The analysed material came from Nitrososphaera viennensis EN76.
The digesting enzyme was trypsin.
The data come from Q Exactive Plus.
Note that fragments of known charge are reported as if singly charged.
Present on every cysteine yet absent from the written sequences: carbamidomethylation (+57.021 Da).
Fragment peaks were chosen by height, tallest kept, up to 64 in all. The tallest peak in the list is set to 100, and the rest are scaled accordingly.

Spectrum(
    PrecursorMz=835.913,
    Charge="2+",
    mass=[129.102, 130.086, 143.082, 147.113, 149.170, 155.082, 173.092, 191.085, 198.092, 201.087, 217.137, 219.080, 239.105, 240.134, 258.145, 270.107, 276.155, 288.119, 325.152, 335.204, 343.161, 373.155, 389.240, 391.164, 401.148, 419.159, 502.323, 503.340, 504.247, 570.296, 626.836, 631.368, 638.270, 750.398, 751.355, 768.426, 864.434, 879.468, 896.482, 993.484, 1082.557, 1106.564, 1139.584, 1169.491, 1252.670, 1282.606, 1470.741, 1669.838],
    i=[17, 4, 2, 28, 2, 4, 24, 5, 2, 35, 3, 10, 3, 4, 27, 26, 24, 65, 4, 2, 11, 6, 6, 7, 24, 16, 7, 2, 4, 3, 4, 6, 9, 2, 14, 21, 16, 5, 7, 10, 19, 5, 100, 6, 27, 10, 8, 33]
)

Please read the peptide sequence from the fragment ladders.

At charge 2+, a precursor m/z of 835.913 gives a neutral mass of 1669.811 Da.

y series (read from the C-terminus; start 19.018, water plus a proton):
y1 147.113: +128.095 = K
y2 276.155: +129.042 = E
y3 389.240: +113.085 = L/I
y4 502.323: +113.083 = L/I
y5 631.368: +129.045 = E
y6 768.426: +137.058 = H
y7 896.482: +128.056 = Q
y8 1082.557: +186.075 = W
y9 1139.584: +57.027 = G
y10 1252.670: +113.086 = L/I
y12 1470.741: +218.071 = a mass that would fit A + M(+15.99), or M + S
Gap between the last y ion and the whole peptide (MH+): 200.08 = a mass that would fit A + E

Take a proton (1.007) as the start and read the b series from the N-terminus:
b2 201.087: +200.080 = a mass that would fit A + E
b3 288.119: +87.032 = S
b4 419.159: +131.040 = M

Result: {200.080}SMLGWQHELLEK, incomplete where a mass is shown. Leu and Ile weigh the same, so both are written L.

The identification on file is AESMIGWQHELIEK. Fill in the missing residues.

- AE: calculated 200.080, observed 200.080
Peptide mass: 1669.813 Da (calculated).

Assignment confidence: 0.99
What each peak is: 129.102 [y1-H2O], 130.086 [y1-NH3], 147.113 [y1], 173.092 [a2], 191.085 [SM-CO internal], 201.087 [b2], 219.080 [SM internal], 258.145 [y2-H2O], 270.107 [b3-H2O], 276.155 [y2], 288.119 [b3], 389.240 [y3], 391.164 [a4], 401.148 [b4-H2O], 419.159 [b4], 502.323 [y4], 570.296 [y9^2+], 626.836 [y10^2+], 631.368 [y5], 768.426 [y6], 896.482 [y7], 1082.557 [y8], 1139.584 [y9], 1252.670 [y10], 1470.741 [y12]